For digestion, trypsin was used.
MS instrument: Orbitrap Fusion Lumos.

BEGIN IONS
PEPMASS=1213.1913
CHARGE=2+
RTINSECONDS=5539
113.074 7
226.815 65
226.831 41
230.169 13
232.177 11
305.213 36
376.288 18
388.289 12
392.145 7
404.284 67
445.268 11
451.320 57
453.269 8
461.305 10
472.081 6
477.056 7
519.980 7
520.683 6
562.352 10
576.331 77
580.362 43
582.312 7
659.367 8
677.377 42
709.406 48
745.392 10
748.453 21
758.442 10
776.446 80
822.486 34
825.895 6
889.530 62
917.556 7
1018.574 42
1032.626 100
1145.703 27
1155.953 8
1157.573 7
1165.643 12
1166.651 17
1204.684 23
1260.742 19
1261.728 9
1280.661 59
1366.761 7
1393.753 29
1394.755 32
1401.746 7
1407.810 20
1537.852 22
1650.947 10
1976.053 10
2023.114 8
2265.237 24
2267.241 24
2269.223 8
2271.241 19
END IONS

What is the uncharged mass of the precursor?
With 1.00728 as the proton mass, (m/z − 1.00728) × 2 = 2424.368 Da.

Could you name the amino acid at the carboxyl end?
Lysine, written K.

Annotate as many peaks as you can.
whole tag = 305.213, a1 = 376.288, EFD internal = 392.145, b1 = 404.284, y1 = 451.320, PLLE internal = 453.269, b2 = 461.305, y2-H2O = 562.352, b3 = 576.331, y2 = 580.362, PLLEE internal = 582.312, b4-H2O = 659.367, b4 = 677.377, y3 = 709.406, a5 = 748.453, b5-H2O = 758.442, b5 = 776.446, y4 = 822.486, b6 = 889.530, y5-H2O = 917.556, b7 = 1018.574, y6 = 1032.626, y7 = 1145.703, b8 = 1165.643, b8 isotope = 1166.651, parent-NH3²⁺ = 1204.684, y8 = 1260.742, b9 = 1280.661, b10 = 1393.753, b10 isotope = 1394.755, y9 = 1407.810

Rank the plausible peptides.
(tmtpro)-VGDTVIEFDLPLLEEK(tmtpro) [99%]

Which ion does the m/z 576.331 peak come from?
The identity of the m/z 576.331 peak is b3: the first 3 residues (VGD), charge 1+.

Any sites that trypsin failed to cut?
No.

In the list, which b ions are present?
b1, b2, b3, b4, b5, b6, b7, b8, b9 and b10.

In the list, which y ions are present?
y1, y2, y3, y4, y6, y7, y8 and y9.